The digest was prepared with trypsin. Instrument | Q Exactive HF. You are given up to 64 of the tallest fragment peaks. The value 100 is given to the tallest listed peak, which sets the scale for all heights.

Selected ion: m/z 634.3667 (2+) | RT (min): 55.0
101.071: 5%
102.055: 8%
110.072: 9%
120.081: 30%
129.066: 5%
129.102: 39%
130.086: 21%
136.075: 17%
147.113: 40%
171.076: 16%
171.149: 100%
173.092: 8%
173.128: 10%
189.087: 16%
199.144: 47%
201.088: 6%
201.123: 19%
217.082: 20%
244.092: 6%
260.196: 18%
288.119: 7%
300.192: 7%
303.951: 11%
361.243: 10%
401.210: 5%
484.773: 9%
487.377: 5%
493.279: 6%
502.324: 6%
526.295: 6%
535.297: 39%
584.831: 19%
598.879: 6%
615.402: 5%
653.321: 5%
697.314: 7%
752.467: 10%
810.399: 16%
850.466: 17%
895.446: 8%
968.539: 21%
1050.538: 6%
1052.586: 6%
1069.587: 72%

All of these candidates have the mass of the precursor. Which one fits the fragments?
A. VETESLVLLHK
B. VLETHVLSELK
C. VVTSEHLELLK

Best fit: C
The matched b and y ions number 2 for A, 3 for B and 14 for C.

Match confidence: 99%
Explained peaks: 147.113 = y1, 260.196 = y2, 502.324 = y4, 615.402 = y5, 752.467 = y6, 968.539 = y8, 484.773 = y8++, 1069.587 = y9, 535.297 = y9++, 584.831 = y10++, 199.144 = b2, 300.192 = b3, 653.321 = b6, 895.446 = b8, 129.102 = y1-H2O, 130.086 = y1-NH3, 526.295 = y9-H2O++, 171.149 = a2, 171.076 = internal-TS-H2O, 173.128 = internal-VT-CO, 189.087 = internal-TS, 201.123 = internal-VT, 217.082 = internal-SE, 493.279 = internal-HLEL, 102.055 = immonium E, 110.072 = immonium H